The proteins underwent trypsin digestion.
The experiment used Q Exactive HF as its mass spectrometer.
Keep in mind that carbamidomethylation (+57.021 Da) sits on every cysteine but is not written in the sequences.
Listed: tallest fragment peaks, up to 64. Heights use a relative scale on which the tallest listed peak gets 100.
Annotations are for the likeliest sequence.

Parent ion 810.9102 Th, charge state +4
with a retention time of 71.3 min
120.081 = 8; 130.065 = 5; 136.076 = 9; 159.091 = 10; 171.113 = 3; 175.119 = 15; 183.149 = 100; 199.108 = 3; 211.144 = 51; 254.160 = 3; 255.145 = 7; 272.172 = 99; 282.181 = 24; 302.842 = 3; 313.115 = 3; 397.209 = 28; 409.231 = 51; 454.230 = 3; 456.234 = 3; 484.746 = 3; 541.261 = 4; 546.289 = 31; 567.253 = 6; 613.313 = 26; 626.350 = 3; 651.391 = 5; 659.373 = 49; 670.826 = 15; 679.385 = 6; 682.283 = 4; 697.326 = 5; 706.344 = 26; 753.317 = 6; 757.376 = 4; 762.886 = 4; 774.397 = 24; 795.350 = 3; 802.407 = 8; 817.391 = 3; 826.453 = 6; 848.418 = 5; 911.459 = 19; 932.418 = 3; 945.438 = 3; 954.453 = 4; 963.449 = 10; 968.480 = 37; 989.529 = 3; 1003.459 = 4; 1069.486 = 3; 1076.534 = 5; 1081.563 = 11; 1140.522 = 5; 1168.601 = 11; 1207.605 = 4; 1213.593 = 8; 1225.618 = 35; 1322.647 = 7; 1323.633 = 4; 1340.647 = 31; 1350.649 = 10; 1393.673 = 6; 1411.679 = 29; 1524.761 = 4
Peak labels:
- 120.081: imm F
- 136.076: imm Y
- 159.091: imm W
- 171.113: internal LG
- 175.119: y(1)
- 183.149: internal PI-CO
- 199.108: internal TP
- 211.144: internal PI
- 254.160: y(2)-H2O
- 255.145: y(2)-NH3
- 272.172: y(2)
- 282.181: internal PIA
- 397.209: internal PIAN[Deamidated]
- 409.231: y(3)
- 454.230: internal PIAN[Deamidated]G
- 456.234: y(7)++
- 484.746: y(8)++
- 541.261: internal PIAN[Deamidated]GS
- 546.289: y(4)
- 613.313: y(11)++
- 651.391: a(7)
- 659.373: y(5)
- 670.826: y(12)++
- 679.385: b(7)
- 706.344: y(13)++
- 757.376: y(6)-NH3
- 762.886: y(14)++
- 774.397: y(6)
- 802.407: y(15)-H2O++
- 826.453: b(8)
- 911.459: y(7)
- 968.480: y(8)
- 989.529: b(9)
- 1081.563: y(9)
- 1168.601: y(10)
- 1207.605: y(11)-H2O
- 1225.618: y(11)
- 1340.647: y(12)
- 1350.649: y(25)-H2O++
- 1393.673: y(13)-H2O
- 1411.679: y(13)
- 1524.761: y(14)
Matches:
  RTPPAGVFYQGWSATPIAN[Deamidated]GSLGHDIHHPR (99%)
Formula: C146H214N44O41
Mass error: +3.2 ppm
Intensity explained: 89%
Cleavages seen: 17 of 29
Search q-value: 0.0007
Precursor neutral mass: 3239.612 Da